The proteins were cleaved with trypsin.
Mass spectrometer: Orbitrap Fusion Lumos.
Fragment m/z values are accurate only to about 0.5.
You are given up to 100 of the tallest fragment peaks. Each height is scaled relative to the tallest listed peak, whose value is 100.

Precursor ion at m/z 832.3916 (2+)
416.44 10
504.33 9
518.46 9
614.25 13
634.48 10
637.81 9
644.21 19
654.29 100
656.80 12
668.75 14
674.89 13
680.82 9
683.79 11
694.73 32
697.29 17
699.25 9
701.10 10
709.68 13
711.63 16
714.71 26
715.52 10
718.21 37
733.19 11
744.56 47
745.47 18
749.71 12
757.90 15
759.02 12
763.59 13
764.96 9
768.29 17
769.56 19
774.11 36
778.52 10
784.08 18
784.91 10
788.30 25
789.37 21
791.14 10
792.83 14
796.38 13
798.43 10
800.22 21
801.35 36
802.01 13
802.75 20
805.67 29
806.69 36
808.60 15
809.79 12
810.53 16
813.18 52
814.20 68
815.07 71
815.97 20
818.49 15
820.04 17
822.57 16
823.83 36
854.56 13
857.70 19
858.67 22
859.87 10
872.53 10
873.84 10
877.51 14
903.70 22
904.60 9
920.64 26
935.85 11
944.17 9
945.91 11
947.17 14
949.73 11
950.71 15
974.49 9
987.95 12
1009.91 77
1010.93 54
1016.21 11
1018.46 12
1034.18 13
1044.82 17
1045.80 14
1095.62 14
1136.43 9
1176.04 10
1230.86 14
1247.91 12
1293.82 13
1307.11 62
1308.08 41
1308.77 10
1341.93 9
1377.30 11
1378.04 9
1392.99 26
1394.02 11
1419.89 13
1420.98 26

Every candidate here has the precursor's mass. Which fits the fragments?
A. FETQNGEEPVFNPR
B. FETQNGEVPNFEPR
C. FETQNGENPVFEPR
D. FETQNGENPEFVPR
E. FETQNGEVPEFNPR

FETQNGENPEFVPR, option D. Matches (b and y ions) = 9 for A, 8 for B, 10 for C, 12 for D and 8 for E.

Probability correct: 99%
Fragment ions: 744.56 -> y6 | 823.83 -> p-H2O²⁺ | 806.69 -> b7 | 694.73 -> y12²⁺ | 920.64 -> b8 | 858.67 -> y7 | 644.21 -> y11²⁺ | 745.47 -> y6+i | 1044.82 -> y9 | 1045.80 -> y9+i | 1293.82 -> b11 | 518.46 -> y4